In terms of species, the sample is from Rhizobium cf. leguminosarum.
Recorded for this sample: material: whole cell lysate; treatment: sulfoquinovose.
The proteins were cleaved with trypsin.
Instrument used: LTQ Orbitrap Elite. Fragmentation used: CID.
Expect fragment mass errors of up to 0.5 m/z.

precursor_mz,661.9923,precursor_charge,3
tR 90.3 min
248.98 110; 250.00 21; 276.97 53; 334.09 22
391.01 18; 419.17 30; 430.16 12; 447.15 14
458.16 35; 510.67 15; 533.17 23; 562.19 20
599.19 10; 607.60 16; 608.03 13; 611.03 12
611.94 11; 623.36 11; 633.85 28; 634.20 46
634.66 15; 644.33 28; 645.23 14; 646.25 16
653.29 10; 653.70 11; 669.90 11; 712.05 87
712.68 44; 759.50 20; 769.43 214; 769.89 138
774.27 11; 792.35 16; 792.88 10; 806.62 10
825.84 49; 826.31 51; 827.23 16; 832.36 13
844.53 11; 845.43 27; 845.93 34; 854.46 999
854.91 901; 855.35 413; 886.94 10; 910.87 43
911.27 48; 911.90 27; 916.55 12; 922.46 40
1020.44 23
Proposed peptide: YLGLDGVFVGMHEFGASGK, very strong
Elemental formula: C91H134N22O26S; Theoretical neutral mass: 1982.9560 Da; Share of listed intensity explained: 42%
Assignments:
248.98 110 = a2; 250.00 21 = unknown; 276.97 53 = b2; 334.09 22 = b3
391.01 18 = unknown; 419.17 30 = y5; 430.16 12 = unknown; 447.15 14 = unknown
458.16 35 = unknown; 510.67 15 = unknown; 533.17 23 = unknown; 562.19 20 = unknown
599.19 10 = unknown; 607.60 16 = unknown; 608.03 13 = unknown; 611.03 12 = unknown
611.94 11 = unknown; 623.36 11 = unknown; 633.85 28 = y12^2; 634.20 46 = unknown
634.66 15 = unknown; 644.33 28 = unknown; 645.23 14 = unknown; 646.25 16 = unknown
653.29 10 = unknown; 653.70 11 = unknown; 669.90 11 = unknown; 712.05 87 = y14^2
712.68 44 = unknown; 759.50 20 = unknown; 769.43 214 = y15^2; 769.89 138 = unknown
774.27 11 = unknown; 792.35 16 = unknown; 792.88 10 = unknown; 806.62 10 = unknown
825.84 49 = y16^2; 826.31 51 = unknown; 827.23 16 = unknown; 832.36 13 = unknown
844.53 11 = unknown; 845.43 27 = y17-H2O^2; 845.93 34 = unknown; 854.46 999 = y17^2
854.91 901 = unknown; 855.35 413 = unknown; 886.94 10 = unknown; 910.87 43 = unknown
911.27 48 = unknown; 911.90 27 = unknown; 916.55 12 = unknown; 922.46 40 = unknown
1020.44 23 = y10